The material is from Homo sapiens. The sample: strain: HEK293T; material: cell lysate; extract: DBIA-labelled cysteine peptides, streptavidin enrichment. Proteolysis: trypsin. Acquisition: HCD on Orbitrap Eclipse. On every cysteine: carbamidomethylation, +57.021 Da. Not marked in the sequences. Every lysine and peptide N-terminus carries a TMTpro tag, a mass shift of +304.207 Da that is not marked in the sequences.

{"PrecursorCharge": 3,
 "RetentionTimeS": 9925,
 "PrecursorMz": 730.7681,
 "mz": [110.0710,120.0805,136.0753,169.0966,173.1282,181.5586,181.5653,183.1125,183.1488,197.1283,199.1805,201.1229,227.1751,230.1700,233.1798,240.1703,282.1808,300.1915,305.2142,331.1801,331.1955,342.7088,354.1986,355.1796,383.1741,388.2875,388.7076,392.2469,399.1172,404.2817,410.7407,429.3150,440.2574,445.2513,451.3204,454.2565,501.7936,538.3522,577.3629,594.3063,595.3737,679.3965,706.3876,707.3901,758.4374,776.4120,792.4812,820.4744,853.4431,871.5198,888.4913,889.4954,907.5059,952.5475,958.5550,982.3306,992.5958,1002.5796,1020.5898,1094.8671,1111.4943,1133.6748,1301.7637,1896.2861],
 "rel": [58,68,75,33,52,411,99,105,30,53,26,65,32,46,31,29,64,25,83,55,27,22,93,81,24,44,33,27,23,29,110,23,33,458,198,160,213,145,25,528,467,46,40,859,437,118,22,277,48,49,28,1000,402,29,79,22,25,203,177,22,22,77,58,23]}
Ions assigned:
y1: 451.3204
y2: 538.3522
y3: 595.3737
y4: 758.4374
y5: 871.5198
y6: 958.5550
b1: 392.2469
b3: 594.3063
b4: 707.3901
b5: 820.4744
b6: 907.5059
b7: 1020.5898
b8: 1133.6748
y3-H2O: 577.3629
b6-H2O: 889.4954
b7-H2O: 1002.5796
b10-H2O: 1301.7637
a4: 679.3965
a5: 792.4812
a7: 992.5958
IS-CO internal: 173.1282
IS-H2O internal: 183.1125
II-CO internal: 199.1805
IS internal: 201.1229
II internal: 227.1751
LVS-H2O internal: 282.1808
LVS internal: 300.1915
imm Y: 136.0753
intact tag: 305.2142
Putative peptide: SSDIISLLVSIYGSK
ID confidence: firm, 99%
Mods: only the fixed ones | Monoisotopic mass: 2189.2804 Da | Explained intensity: 68% | Bond coverage: 13 of 14 | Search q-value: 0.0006 | Taxon: Homo sapiens | Measured neutral mass: 2189.282 Da | Residues whose order the peaks leave open: S2-D3